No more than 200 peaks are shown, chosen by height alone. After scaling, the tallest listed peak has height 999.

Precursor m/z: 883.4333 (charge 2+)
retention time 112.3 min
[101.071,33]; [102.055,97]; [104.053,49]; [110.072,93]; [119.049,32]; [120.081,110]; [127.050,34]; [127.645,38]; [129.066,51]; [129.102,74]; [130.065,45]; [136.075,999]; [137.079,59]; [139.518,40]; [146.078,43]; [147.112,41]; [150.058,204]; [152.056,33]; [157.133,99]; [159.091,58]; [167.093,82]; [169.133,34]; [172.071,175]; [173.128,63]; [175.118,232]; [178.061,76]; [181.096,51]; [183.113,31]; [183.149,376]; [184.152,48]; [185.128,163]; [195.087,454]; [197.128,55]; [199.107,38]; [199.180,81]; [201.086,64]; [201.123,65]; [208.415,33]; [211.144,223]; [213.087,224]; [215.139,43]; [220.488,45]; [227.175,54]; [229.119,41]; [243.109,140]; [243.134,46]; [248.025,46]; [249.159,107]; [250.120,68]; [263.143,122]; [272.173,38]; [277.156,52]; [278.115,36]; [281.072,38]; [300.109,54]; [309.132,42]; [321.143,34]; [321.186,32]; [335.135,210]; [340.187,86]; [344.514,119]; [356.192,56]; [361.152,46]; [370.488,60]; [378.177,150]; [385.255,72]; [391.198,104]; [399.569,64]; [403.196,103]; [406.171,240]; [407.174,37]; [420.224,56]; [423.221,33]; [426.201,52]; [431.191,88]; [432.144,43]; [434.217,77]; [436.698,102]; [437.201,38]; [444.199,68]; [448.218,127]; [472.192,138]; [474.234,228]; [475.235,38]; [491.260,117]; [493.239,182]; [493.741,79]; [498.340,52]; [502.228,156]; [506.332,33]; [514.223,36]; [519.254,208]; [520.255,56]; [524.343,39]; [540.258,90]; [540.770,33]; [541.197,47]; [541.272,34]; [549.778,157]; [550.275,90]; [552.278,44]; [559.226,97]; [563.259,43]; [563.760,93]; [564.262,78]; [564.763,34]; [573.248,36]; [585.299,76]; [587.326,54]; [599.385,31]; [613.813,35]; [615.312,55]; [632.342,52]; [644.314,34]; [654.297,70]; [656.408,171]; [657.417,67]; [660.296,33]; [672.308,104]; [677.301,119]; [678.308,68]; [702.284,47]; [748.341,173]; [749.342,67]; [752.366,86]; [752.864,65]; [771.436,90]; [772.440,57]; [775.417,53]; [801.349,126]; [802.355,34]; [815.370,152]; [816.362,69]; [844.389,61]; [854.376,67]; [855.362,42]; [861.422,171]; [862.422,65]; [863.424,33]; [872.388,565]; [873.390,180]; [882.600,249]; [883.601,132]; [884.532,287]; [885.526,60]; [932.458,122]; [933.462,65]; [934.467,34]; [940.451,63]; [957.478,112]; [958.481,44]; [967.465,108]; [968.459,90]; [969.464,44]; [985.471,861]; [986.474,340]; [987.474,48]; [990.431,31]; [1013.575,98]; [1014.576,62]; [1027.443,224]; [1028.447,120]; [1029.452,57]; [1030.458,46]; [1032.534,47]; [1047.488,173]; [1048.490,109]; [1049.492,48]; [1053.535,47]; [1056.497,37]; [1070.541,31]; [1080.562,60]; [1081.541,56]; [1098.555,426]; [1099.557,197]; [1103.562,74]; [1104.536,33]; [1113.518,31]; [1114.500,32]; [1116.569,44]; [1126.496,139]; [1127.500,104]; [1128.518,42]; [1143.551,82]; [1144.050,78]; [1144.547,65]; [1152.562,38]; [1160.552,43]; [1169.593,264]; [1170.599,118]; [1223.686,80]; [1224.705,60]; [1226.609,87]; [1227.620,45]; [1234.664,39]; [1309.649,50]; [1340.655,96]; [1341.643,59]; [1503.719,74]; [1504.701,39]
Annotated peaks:
* 101.071 = AG-28 internal
* 102.055 = immonium E
* 104.053 = immonium M
* 110.072 = immonium H
* 129.066 = AG internal
* 136.075 = immonium Y
* 137.079 = immonium Y+i
* 150.058 = y1
* 157.133 = AL-28 internal
* 167.093 = a2
* 172.071 = GN internal
* 173.128 = SL-28 internal
* 183.113 = SL-18 internal
* 185.128 = AL internal
* 195.087 = b2
* 199.180 = LL-28 internal
* 201.086 = EA internal
* 201.123 = SL internal
* 215.139 = LE-28 internal
* 227.175 = LL internal
* 243.109 = AGN internal
* 243.134 = LE internal
* 249.159 = YL-28 internal
* 250.120 = NY-28 internal
* 263.143 = y2
* 277.156 = YL internal
* 278.115 = NY internal
* 309.132 = b3
* 335.135 = GNY internal
* 356.192 = LAGN internal
* 391.198 = NYL internal
* 406.171 = AGNY internal
* 407.174 = AGNY internal+i
* 426.201 = y3
* 436.698 = b8^2
* 437.201 = b8^2+i
* 444.199 = a4
* 448.218 = GNYL internal
* 472.192 = b4
* 493.239 = b9^2
* 493.741 = b9^2+i
* 540.770 = b10-18^2
* 541.272 = b10-17^2
* 549.778 = b10^2
* 550.275 = b10^2+i
* 559.226 = b5
* 585.299 = b11^2
* 613.813 = b12^2
* 644.314 = a6
* 654.297 = b6-18
* 672.308 = b6
* 752.366 = b14^2
* 752.864 = b14^2+i
* 801.349 = b7
* 802.355 = b7+i
* 844.389 = a8
* 854.376 = b8-18
* 855.362 = b8-17
* 872.388 = b8
* 873.390 = b8+i
* 957.478 = a9
* 958.481 = a9+i
* 967.465 = b9-18
* 985.471 = b9
* 986.474 = b9+i
* 987.474 = b9+2i
* 1098.555 = b10
* 1099.557 = b10+i
* 1152.562 = b11-17
* 1169.593 = b11
* 1170.599 = b11+i
* 1226.609 = b12
* 1227.620 = b12+i
* 1340.655 = b13
* 1503.719 = b14
Match: GHNYSLEALLAGNYLM (confidence 0.99)
Elemental formula: C79H120N20O24S
Protein: Phosphatidylserine decarboxylase proenzyme (psd, P0A8K3)

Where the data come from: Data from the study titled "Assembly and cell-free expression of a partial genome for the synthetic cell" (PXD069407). Recorded for this sample: material: cell-free expression reaction (PURE system); time: 16 h at 37 °C; extract: tryptic digest. The peptides result from digestion with trypsin. Instrument | Q Exactive.